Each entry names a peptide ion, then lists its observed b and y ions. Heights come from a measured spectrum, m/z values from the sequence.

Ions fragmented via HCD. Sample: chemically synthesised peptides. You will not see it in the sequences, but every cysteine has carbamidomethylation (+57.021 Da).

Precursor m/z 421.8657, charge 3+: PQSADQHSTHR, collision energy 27
<peaks>
637.316 ... 14% y5
583.768 ... 38% y10++
519.739 ... 100% y9++
500.258 ... 83% y4
499.215 ... 40% b5
319.162 ... 14% y5++
226.119 ... 47% b2
175.119 ... 44% y1
</peaks>

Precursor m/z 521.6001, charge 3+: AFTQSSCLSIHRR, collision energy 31
<peaks>
746.378 ... 5% y12++
672.844 ... 100% y11++
622.320 ... 35% y10++
558.291 ... 45% y9++
514.775 ... 10% y8++
471.259 ... 1% y7++
334.701 ... 1% y5++
320.160 ... 3% b3
219.113 ... 9% b2
175.119 ... 4% y1
</peaks>

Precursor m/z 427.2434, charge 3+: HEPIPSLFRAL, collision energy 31
<peaks>
803.477 ... 42% y7
706.425 ... 84% y6
619.393 ... 37% y5
506.309 ... 85% y4
477.246 ... 92% b4
402.242 ... 16% y7++
267.109 ... 100% b2
132.102 ... 26% y1
</peaks>

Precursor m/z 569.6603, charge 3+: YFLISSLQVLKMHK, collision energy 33
<peaks>
1170.666 ... 41% y10
883.518 ... 30% y7
772.455 ... 22% y13++
755.460 ... 33% y6
698.921 ... 72% y12++
656.391 ... 24% y5
642.379 ... 59% y11++
585.837 ... 100% y10++
543.307 ... 29% y4
498.805 ... 9% y8++
424.223 ... 20% b3
415.212 ... 10% y3
311.139 ... 92% b2
284.172 ... 10% y2
147.113 ... 54% y1
</peaks>

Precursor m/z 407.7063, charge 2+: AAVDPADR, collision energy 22
<peaks>
672.331 ... 61% y6
573.263 ... 68% y5
458.236 ... 100% y4
357.177 ... 18% b4
336.669 ... 17% y6++
242.150 ... 7% b3
229.622 ... 32% y4++
175.119 ... 8% y1
143.081 ... 30% b2
</peaks>

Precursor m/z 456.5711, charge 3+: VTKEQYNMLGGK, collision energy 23
<peaks>
1039.488 ... 5% y9
994.466 ... 1% b8
910.445 ... 2% y8
863.426 ... 2% b7
782.387 ... 6% y7
749.383 ... 2% b6
634.819 ... 100% y11++
619.323 ... 11% y6
586.320 ... 5% b5
584.295 ... 38% y10++
554.279 ... 1% b9++
520.247 ... 1% y9++
505.280 ... 13% y5
497.737 ... 2% b8++
458.261 ... 1% b4
432.217 ... 4% b7++
391.697 ... 2% y7++
375.195 ... 1% b6++
374.240 ... 13% y4
310.165 ... 1% y6++
293.663 ... 1% b5++
261.156 ... 11% y3
253.144 ... 1% y5++
204.134 ... 2% y2
201.123 ... 7% b2
187.624 ... 1% y4++
147.113 ... 1% y1
</peaks>

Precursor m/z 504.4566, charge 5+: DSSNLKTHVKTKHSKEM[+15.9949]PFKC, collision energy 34
<peaks>
1179.529 ... 2% y9
818.421 ... 5% y13++
768.887 ... 8% y12++
738.044 ... 3% b19+++
705.712 ... 15% y17+++
704.839 ... 11% y11++
698.300 ... 3% y5
670.370 ... 4% b12++
668.017 ... 19% y16+++
654.315 ... 3% y10++
625.319 ... 24% y15+++
591.636 ... 12% y14+++
590.268 ... 20% y9++
555.799 ... 3% b10++
551.265 ... 35% y4
545.950 ... 16% y13+++
521.738 ... 18% y8++
512.927 ... 11% y12+++
470.229 ... 5% y11+++
454.212 ... 7% y3
447.249 ... 2% b12+++
442.217 ... 4% b8++
404.141 ... 2% b4
393.848 ... 24% y9+++
349.654 ... 2% y5++
307.143 ... 22% y2
276.136 ... 10% y4++
203.066 ... 37% b2
179.048 ... 100% y1
</peaks>

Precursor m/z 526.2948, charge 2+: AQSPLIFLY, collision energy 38
<peaks>
757.424 ... 9% b7
610.356 ... 24% b6
497.272 ... 24% b5
384.188 ... 3% b4
295.165 ... 36% y2
287.135 ... 14% b3
200.103 ... 28% b2
182.081 ... 100% y1
</peaks>

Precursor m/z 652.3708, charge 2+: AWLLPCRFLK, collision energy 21
<peaks>
1157.629 ... 13% b9
1046.618 ... 17% y8
933.534 ... 19% y7
820.450 ... 100% y6
616.852 ... 9% y9++
579.318 ... 4% b9++
523.813 ... 20% y8++
522.776 ... 5% b8++
484.292 ... 15% b4
467.271 ... 10% y7++
371.208 ... 64% b3
258.124 ... 35% b2
147.113 ... 10% y1
</peaks>